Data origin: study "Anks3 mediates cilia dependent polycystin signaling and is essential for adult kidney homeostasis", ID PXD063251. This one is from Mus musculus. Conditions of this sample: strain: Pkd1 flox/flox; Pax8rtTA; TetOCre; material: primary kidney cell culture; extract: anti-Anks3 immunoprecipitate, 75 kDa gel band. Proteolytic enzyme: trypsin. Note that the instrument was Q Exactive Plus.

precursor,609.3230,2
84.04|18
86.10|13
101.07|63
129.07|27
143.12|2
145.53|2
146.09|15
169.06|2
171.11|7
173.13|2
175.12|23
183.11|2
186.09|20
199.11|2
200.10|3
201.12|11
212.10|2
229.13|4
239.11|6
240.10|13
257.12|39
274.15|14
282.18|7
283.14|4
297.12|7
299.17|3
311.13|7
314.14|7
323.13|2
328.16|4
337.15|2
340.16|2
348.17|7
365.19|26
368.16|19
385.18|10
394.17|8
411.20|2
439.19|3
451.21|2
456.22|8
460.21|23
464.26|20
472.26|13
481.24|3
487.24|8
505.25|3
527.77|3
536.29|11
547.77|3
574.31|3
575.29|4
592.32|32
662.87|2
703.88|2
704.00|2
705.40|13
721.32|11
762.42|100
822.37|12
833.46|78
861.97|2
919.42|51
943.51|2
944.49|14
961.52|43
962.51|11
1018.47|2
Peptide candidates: {"AGQQAGLQVW(+3.99)R": "90%"}
Mods: oxidation to kynurenine on W10; Molecular formula: C52H84N18O16; Theoretical neutral mass: 1216.6313 Da; Cleavages seen: 9 of 10; Measured neutral mass: 1216.631 Da
Ions assigned: 84.04 = Imm-Q-NH3; 86.10 = Imm-L/I; 101.07 = a2; 129.07 = b2; 143.12 = internal-GL-CO; 171.11 = internal-GL; 175.12 = y1; 186.09 = internal-GQ; 229.13 = a3; 239.11 = b3-H2O; 240.10 = b3-NH3; 257.12 = b3; 299.17 = internal-GLQ; 314.14 = internal-GQQ; 328.16 = internal-QQA; 348.17 = y2-NH3; 365.19 = y2; 368.16 = b4-NH3; 385.18 = b4; 439.19 = b5-NH3; 456.22 = b5; 464.26 = y3; 574.31 = y4-H2O; 575.29 = y4-NH3; 592.32 = y4; 705.40 = y5; 762.42 = y6; 833.46 = y7; 944.49 = y8-NH3; 961.52 = y8